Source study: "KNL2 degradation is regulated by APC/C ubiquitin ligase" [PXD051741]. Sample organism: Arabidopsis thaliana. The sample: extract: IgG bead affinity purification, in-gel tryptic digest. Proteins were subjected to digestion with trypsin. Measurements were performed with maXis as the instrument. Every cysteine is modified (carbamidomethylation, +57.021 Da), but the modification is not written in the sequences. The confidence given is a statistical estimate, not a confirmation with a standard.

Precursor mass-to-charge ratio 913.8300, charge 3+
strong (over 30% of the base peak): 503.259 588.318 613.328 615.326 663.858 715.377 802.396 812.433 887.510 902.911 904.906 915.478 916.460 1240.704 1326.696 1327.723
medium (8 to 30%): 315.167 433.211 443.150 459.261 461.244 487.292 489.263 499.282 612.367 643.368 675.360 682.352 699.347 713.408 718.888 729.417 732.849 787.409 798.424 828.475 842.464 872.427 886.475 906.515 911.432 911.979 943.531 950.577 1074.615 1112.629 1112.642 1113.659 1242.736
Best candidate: FTPTQVGAIISGIQPGLTM(ox)VVGPPGTGK
Match probability: 0.60
Other possibilities: something unlisted 0.40
Fragment matches:
y5 459.261
y7 613.328
y13²⁺ 615.326
y14²⁺ 663.858
y15-H2O²⁺ 718.888
b8 802.396
b9 915.478
y14 1326.696